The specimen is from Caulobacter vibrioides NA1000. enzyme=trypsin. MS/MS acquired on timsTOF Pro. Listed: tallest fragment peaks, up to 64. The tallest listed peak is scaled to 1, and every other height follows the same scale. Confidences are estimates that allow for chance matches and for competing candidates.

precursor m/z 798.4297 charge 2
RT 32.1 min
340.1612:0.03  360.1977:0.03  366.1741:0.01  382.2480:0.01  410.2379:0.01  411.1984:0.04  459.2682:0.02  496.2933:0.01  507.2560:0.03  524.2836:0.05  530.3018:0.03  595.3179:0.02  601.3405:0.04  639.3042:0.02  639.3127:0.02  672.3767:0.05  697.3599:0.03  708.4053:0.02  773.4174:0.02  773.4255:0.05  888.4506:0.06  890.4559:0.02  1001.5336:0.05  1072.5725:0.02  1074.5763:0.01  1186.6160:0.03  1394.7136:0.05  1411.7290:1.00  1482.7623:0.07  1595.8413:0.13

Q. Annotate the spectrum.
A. 360.20 y3, 459.27 y4, 530.30 y5, 601.34 y6, 672.38 y7, 773.43 y8, 888.45 y9, 1001.53 y10, 1072.57 y11, 1186.62 y12, 1411.73 y15, 1482.76 y16, 410.24 b5, 524.28 b6, 595.32 b7, 708.41 b8, 697.36 y15-H2O 2+, 507.26 b6-NH3, 1595.84 parent, 340.16 internal PGAN, 411.20 internal PGANA

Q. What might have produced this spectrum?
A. LAPGANALDTAAAVNAR [99%]

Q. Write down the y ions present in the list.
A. y3, y4, y5, y6, y7, y8, y9, y10, y11, y12, y15 and y16.